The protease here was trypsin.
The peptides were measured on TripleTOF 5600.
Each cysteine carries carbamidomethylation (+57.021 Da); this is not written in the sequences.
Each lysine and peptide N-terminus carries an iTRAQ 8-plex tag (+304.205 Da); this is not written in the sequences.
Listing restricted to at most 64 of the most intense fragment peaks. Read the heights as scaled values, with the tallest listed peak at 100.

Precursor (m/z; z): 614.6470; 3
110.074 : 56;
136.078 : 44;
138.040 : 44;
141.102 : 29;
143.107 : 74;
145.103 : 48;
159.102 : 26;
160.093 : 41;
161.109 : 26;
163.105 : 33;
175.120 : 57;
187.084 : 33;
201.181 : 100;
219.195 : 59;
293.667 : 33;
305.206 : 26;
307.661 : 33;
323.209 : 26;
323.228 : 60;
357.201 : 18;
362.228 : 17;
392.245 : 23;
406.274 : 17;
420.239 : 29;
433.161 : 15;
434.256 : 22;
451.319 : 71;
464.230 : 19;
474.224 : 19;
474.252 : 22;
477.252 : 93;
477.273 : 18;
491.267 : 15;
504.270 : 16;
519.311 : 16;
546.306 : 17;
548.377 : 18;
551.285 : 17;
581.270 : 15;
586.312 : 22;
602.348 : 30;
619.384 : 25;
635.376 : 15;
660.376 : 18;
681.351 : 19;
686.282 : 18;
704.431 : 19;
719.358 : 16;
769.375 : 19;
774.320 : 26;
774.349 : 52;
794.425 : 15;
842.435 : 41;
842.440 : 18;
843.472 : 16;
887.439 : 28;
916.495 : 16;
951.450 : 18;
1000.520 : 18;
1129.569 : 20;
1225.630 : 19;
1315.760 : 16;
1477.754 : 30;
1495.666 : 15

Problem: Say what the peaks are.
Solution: y1 +R at 175.120, y7 at 774.349, y8 +I at 887.439, y9 +I at 1000.520, y10 +E at 1129.569, b1 +N[Deamidated] at 420.239, b2 +G at 477.252, b3^2+ +H at 307.661, b4^2+ +V at 357.201, b5 +E at 842.435, y6-NH3 at 686.282, a1 at 392.245, immonium H at 110.074

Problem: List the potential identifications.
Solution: N[Deamidated]GHVEIIANDQGNR (very strong)